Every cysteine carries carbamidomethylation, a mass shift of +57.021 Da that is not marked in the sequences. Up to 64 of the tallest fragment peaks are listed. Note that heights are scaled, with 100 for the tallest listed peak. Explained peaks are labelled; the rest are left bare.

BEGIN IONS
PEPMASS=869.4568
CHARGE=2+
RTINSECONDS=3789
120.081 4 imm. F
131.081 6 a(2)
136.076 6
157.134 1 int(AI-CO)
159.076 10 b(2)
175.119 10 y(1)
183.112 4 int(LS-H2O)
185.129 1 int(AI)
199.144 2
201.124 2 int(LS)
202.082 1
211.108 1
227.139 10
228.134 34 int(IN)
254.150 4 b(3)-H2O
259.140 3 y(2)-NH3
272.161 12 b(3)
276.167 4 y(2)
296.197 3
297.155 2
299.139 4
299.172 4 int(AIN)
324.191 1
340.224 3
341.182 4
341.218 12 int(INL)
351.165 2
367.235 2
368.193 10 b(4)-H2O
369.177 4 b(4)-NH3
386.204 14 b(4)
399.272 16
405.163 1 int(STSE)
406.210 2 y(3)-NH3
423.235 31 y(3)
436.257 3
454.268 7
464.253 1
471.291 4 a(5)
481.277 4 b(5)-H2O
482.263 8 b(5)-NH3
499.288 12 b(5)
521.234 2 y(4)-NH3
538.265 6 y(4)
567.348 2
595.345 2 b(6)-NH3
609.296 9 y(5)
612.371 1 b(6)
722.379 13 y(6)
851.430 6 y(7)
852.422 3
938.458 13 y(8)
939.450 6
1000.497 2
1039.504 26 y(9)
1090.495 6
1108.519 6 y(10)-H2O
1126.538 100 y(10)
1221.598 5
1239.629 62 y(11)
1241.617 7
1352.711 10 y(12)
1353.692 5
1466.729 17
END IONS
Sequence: SAINLLSTSEIADFTR
Certainty: 0.99
Molecular formula: C75H124N20O27
Precursor error: +2.6 ppm
Share of listed intensity explained: 79%
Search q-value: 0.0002
Stretches of unproven order: S1-A2

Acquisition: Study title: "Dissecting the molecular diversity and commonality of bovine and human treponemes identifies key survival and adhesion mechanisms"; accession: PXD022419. Proteins were cut into peptides with trypsin. What were the spectra measured on? Q Exactive.